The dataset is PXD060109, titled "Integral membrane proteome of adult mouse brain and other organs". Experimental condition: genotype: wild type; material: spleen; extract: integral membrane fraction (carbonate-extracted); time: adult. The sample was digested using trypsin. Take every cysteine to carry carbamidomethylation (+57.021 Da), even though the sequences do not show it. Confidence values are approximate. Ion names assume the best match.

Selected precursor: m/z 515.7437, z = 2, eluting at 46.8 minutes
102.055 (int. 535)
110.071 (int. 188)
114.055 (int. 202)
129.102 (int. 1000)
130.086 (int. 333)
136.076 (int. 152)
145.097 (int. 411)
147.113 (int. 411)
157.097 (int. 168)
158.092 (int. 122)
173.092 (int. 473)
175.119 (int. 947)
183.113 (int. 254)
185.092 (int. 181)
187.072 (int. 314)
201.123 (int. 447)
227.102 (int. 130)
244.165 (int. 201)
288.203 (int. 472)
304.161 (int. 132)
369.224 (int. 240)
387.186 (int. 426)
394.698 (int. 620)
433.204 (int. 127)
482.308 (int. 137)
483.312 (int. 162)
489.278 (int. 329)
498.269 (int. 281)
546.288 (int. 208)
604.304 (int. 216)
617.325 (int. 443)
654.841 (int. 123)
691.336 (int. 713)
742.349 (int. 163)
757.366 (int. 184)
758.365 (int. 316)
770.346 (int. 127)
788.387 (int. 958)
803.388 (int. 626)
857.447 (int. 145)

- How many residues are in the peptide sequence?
  Residue count: 9.

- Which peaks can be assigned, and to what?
  y1+ +R	175.119
y2+ +L	288.203
y4+ +NS	489.278
y5+ +D	604.304
y6+ +S	691.336
y7+ +P	788.387
y7++	394.698
b1+ +(+42.01)-A	114.055
y1-NH3+	158.092
immonium E	102.055

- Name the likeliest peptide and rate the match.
  (+42.01)-AEPSDNSLR, very high
Further peaks fit a co-eluting peptide: EVGEALEER/2 at m/z 516.25, with y2+ 304.161, y3+ 433.204, y4+ 546.288, y5+ 617.325, y7+ 803.388